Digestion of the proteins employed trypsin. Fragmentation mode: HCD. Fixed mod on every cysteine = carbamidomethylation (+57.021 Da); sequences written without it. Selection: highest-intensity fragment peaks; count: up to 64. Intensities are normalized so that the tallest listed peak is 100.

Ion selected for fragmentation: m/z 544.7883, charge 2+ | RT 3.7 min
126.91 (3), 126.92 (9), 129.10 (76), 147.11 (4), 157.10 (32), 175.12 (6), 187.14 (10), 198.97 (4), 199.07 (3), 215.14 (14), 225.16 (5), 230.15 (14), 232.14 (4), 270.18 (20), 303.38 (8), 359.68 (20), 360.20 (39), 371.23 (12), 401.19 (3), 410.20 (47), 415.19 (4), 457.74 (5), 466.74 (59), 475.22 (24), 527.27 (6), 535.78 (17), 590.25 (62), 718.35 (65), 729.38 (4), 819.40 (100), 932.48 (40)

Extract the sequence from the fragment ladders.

The uncharged mass of the precursor at m/z 544.7883 (2+) is 1087.562 Da.

With water plus a proton (19.018) as the starting point, the y ladder from the C-terminus reads:
y1 175.12: +156.10 = R
y2 232.14: +57.02 = G
y3 360.20: +128.06 = Q
y4 475.22: +115.02 = D
y5 590.25: +115.03 = D
y6 718.35: +128.10 = K
y7 819.40: +101.05 = T
y8 932.48: +113.08 = L/I
Remainder from the last y ion to MH+: 156.09 = a mass that would fit R, or G + V

b ladder from the N-terminus, baseline proton = 1.007:
b? 157.10: +156.09 = a mass that would fit R, or G + V
b? 270.18: +113.08 = L/I
b? 371.23: +101.05 = T
b? 729.38: +358.15 = residues left unassigned
What remains between the final b ion and the whole peptide (MH+, less water)? 341.18 = residues left unassigned

From these steps alone: <156.09>LTKDDQGR. Read L as L or I.

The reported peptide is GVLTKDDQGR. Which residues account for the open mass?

156.09 = GV (calculated 156.090)
Calculated mass 1087.562 Da; observed 1087.562 Da.

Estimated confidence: confident, 99%
Assigned peaks:
129.10 a2
157.10 b2
175.12 y1
187.14 internal LT-28
215.14 internal LT
230.15 internal TK
232.14 y2
270.18 b3
359.68 y6(2+)
360.20 y3
371.23 b4
401.19 y7-18(2+)
410.20 y7(2+)
457.74 b9(2+)
466.74 y8(2+)
475.22 y4
535.78 precursor-18(2+)
590.25 y5
718.35 y6
729.38 b7
819.40 y7
932.48 y8